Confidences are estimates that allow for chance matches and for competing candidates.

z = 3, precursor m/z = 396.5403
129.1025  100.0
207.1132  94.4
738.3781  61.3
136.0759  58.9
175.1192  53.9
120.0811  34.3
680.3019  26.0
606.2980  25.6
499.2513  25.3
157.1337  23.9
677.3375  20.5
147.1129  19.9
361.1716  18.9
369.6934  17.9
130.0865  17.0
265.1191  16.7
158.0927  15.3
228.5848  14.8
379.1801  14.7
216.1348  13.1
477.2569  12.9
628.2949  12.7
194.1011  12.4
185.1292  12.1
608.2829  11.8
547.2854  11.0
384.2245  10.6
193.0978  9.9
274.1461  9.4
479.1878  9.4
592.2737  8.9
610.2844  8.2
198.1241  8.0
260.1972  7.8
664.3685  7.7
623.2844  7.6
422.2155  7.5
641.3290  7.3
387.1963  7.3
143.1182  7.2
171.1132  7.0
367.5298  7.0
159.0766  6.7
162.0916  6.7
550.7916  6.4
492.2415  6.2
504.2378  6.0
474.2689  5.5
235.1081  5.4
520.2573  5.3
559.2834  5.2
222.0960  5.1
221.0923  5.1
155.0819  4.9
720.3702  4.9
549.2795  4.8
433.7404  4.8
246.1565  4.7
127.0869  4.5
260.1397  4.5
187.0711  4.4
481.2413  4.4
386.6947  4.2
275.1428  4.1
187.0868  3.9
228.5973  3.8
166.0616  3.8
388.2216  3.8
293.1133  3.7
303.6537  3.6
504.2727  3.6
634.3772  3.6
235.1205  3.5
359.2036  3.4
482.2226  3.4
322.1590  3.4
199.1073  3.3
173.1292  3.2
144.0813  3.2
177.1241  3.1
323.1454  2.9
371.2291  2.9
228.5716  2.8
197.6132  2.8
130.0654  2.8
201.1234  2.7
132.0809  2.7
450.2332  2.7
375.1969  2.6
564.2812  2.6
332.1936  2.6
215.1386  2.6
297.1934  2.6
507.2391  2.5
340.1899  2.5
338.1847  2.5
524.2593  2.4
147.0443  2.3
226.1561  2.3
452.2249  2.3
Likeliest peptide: SFSKPHDELK
Confidence: confident
Modifications: none | Formula: C53H82N14O17 | Calculated monoisotopic mass: 1186.5982 Da | Mass error: +0.7 ppm | Bonds covered: 7 of 9 | Protein's organism: Homo sapiens | Precursor neutral mass: 1186.599 Da | Termini: one end was not made by the enzyme | Order not shown by the fragments: H6-E8
Ion assignments: y1-H2O at 129.1025; a2 at 207.1132; y6 at 738.3781; F immonium at 120.0811; y1 at 147.1129; y6^2 at 369.6934; y1-NH3 at 130.0865; y8^2 at 477.2569; b5 at 547.2854; b5^2 at 274.1461; int(PHDE) at 479.1878; int(PHDEL) at 592.2737; y2 at 260.1972; y5 at 641.3290; y9^3 at 367.5298; y9^2 at 550.7916; b2 at 235.1081; y6-H2O at 720.3702; y7^2 at 433.7404; y3-H2O at 371.2291; b4 at 450.2332

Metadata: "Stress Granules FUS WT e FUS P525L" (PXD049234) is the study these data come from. This sample is of Homo sapiens origin. Cleaved with trypsin. Setup: Orbitrap Exploris 480, HCD.